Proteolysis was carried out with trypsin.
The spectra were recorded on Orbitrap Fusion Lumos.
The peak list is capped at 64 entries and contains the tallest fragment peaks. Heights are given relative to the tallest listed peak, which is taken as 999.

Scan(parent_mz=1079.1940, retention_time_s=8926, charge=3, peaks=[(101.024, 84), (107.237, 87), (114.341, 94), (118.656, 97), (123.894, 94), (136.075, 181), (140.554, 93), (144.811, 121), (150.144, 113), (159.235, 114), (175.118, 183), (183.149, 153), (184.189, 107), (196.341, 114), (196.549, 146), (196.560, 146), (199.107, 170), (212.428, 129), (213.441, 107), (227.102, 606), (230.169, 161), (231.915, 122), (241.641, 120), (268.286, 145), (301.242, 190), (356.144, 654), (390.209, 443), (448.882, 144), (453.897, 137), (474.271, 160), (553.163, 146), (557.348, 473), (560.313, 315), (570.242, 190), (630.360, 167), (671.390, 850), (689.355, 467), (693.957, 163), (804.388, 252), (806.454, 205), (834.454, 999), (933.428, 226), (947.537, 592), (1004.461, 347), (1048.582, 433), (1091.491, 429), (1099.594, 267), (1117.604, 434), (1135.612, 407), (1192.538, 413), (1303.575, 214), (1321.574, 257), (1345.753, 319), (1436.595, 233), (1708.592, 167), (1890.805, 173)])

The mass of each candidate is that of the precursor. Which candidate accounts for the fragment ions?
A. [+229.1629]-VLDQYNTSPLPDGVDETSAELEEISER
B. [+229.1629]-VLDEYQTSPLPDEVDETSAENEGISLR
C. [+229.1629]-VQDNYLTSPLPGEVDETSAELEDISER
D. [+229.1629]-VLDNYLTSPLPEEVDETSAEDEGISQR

(D)
How many b and y ions does each candidate match? 2 for A, 2 for B, 1 for C and 19 for D.

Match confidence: firm, 99%
Fragment ions: imm Y = 136.075, y1 = 175.118, internal PE-CO = 199.107, internal PE = 227.102, cleaved tag = 230.169, a1 = 301.242, internal PEE = 356.144, y3 = 390.209, b3 = 557.348, y5 = 560.313, internal PEEVD = 570.242, b4 = 671.390, y6 = 689.355, y7 = 804.388, a5 = 806.454, b5 = 834.454, y8 = 933.428, b6 = 947.537, y9 = 1004.461, b7 = 1048.582, y10 = 1091.491, b8-H2O = 1117.604, b8 = 1135.612, y11 = 1192.538, y12-H2O = 1303.575, y12 = 1321.574, b10 = 1345.753, y13 = 1436.595, y17 = 1890.805